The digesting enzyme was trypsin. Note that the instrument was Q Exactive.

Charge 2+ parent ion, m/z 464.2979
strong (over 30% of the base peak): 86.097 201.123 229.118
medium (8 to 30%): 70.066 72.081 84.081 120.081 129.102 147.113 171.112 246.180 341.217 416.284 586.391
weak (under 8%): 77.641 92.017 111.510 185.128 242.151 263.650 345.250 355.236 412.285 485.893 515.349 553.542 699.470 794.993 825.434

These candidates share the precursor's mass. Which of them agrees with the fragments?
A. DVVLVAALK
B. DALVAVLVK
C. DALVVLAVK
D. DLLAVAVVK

DLLAVAVVK (D). Counting the matched b and y ions gives 1 for A, 2 for B, 2 for C and 8 for D.

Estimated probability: 99%
Assigned peaks: {"72.081": "immonium V", "84.081": "immonium K-NH3", "86.097": "immonium L/I", "129.102": "y1-H2O", "147.113": "y1", "171.112": "AV internal", "185.128": "LA internal", "201.123": "a2", "229.118": "b2", "242.151": "AVA internal", "246.180": "y2", "341.217": "AVAV internal", "345.250": "y3", "355.236": "LAVA internal", "416.284": "y4", "515.349": "y5", "586.391": "y6", "699.470": "y7"}